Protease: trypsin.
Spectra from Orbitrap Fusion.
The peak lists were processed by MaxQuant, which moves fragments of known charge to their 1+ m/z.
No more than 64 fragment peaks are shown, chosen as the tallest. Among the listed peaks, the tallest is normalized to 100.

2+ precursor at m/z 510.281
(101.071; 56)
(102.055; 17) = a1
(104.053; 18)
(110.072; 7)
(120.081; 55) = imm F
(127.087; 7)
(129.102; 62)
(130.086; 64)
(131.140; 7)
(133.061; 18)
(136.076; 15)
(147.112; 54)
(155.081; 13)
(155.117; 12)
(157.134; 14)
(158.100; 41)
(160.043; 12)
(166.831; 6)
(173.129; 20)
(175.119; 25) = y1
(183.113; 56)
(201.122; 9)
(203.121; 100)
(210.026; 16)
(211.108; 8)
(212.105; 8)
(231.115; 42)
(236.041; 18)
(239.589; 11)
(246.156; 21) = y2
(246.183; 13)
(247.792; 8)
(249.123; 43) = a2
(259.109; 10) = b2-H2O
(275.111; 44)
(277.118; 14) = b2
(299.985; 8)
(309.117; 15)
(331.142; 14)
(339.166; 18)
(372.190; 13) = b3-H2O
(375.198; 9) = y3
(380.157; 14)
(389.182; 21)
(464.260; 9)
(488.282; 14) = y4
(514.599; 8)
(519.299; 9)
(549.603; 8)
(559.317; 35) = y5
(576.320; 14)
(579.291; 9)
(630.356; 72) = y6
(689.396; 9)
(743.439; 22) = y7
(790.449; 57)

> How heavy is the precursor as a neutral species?
First m/z − 1.00728, then × 2: 1018.547 Da.

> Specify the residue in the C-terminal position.
Arginine, R.

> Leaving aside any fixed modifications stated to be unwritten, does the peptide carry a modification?
No, nothing to report.

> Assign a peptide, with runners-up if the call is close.
1. EFLAALEAR (0.99)

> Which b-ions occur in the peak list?
b2.

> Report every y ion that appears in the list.
y1, y2, y3, y4, y5, y6 and y7.

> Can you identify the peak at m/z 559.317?
The ion y5 accounts for m/z 559.317: the last 5 residues (ALEAR), charge 1+.